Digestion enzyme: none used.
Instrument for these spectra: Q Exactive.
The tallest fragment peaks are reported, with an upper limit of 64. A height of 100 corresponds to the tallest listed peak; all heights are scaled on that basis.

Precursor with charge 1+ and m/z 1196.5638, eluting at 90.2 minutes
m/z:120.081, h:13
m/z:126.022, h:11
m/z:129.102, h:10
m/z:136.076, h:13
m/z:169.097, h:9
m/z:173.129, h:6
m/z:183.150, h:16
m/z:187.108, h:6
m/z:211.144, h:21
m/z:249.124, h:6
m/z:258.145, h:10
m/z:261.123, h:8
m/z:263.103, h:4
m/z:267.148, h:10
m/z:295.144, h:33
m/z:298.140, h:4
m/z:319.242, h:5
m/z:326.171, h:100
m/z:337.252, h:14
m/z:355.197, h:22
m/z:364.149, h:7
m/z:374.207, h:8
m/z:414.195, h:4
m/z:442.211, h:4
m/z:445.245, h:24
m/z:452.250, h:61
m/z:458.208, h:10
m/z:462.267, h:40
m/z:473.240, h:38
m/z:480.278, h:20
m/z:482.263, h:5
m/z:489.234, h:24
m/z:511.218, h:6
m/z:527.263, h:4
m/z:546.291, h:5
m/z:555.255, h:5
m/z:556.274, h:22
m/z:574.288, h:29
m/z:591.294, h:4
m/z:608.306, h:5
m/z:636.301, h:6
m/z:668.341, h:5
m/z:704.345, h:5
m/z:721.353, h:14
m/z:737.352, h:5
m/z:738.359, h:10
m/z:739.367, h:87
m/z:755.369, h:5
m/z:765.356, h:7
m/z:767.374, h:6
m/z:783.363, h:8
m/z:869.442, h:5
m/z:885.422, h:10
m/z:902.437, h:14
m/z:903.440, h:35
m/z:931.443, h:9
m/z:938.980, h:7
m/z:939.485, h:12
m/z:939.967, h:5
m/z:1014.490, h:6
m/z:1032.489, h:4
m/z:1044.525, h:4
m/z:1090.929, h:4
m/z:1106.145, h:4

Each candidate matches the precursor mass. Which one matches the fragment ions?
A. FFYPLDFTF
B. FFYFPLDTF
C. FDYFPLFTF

A. Per candidate, the matched b and y ions number 8 for A, 4 for B and 3 for C.

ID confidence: 99%
Assigned peaks:
120.081: immonium F
136.076: immonium Y
249.124: y2-H2O
267.148: a2
295.144: b2
326.171: int(PLD)
364.149: int(DFT)
374.207: int(YPL)
414.195: y3
458.208: b3
473.240: int(PLDF)
489.234: int(YPLD)
511.218: y4-H2O
527.263: a4
555.255: b4
574.288: int(PLDFT)
668.341: b5
721.353: y6-H2O
739.367: y6
755.369: a6
765.356: b6-H2O
783.363: b6
902.437: y7